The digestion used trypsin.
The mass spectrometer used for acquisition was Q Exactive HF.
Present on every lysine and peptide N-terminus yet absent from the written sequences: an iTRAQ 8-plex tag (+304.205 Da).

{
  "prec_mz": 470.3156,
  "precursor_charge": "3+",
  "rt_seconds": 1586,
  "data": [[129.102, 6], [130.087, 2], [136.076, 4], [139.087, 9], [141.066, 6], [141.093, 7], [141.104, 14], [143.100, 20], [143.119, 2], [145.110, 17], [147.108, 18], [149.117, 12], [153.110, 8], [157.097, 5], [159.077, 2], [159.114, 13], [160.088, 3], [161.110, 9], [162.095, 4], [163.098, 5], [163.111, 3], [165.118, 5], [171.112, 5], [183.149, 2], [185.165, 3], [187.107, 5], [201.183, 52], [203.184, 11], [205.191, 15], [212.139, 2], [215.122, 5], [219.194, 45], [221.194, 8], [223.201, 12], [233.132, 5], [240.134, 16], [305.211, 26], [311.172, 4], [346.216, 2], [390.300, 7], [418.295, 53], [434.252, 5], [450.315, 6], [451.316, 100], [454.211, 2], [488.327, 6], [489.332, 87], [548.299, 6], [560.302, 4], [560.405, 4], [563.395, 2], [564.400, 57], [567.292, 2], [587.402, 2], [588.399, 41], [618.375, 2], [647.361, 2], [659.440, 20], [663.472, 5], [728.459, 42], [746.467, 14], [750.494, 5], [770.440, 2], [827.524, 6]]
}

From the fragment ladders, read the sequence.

Neutral mass 1407.925 Da (precursor m/z 470.3156, 3+).

From a start of water plus a proton (19.018), the y ions read from the C-terminal end:
y1 451.316: +432.298 = K(+304.21)
y2 564.400: +113.084 = L/I
y3 663.472: +99.072 = V
y4 750.494: +87.022 = S
From the last y ion to the intact peptide (MH+): 658.44 = a gap of unknown composition

b series, N-terminal residue first, counted from a proton (1.007):
b1 418.295: +417.288 = L/I with the terminal +304.21
b2 489.332: +71.037 = A
b3 588.399: +99.067 = V
b4 659.440: +71.041 = A
b5 746.467: +87.027 = S
Last b -> MH+ - H2O (whole peptide): 644.45 = a gap of unknown composition

Match = IAVASVLK, mass (calc.) = 1407.927 Da. The steps do not tell L from I, so the letters chosen there are not shown by the ladders.

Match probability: 99%
Peak labels:
AS-H2O internal 141.066
AV-CO internal 143.119
AS internal 159.077
AV internal 171.112
SV internal 187.107
cleaved tag 305.211
a(1) 390.300
b(1) 418.295
y(1) 451.316
b(2) 489.332
a(3) 560.405
y(2) 564.400
b(3) 588.399
b(4) 659.440
y(3) 663.472
b(5)-H2O 728.459
b(5) 746.467
y(4) 750.494
b(6)-H2O 827.524